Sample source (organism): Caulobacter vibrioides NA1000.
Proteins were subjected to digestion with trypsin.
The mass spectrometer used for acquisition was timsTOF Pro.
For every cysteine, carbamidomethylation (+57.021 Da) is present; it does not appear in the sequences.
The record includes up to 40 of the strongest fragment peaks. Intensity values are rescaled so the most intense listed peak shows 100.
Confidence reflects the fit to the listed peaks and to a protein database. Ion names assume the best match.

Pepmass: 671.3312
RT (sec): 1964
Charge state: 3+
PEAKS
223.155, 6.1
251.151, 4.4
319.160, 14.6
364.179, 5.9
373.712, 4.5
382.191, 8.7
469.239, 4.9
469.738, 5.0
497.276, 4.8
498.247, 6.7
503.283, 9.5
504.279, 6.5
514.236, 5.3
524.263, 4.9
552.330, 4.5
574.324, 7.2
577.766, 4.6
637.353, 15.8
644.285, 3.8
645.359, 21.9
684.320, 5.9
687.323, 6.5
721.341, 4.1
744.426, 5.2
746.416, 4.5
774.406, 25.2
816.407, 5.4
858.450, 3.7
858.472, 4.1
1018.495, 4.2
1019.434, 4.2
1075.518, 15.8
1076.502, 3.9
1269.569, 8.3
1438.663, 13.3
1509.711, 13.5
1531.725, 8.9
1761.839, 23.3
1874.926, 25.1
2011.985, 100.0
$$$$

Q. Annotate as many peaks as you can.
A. 319.160 y3 +DGK | 503.283 y5 +AI | 574.324 y6 +A | 645.359 y7 +A | 744.426 y8 +V | 858.472 y10 +GG | 1018.495 y11 +C | 1075.518 y12 +G | 1531.725 y16 | 1761.839 y18 +MV | 1874.926 y19 +I | 251.151 b2 +HI | 382.191 b3 +M | 637.353 b6 +VVG | 774.406 b7 +H | 469.239 b8++ +Y | 577.766 b10++ +GC | 684.320 b13++ +GGV | 1438.663 b14 +A | 1509.711 b15 +A | 364.179 b3-H2O | 223.155 a2 | 746.416 a7 | 2011.985 prec | 469.738 b8++ isotope

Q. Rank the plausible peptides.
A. HIMVVGHYGCGGVAAAIDGK - 99%

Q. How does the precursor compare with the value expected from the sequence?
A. The calculated m/z equals 671.3329; accordingly, the error equals -2.5 ppm.

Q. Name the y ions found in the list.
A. y3, y5, y6, y7, y8, y10, y11, y12, y16, y18 and y19.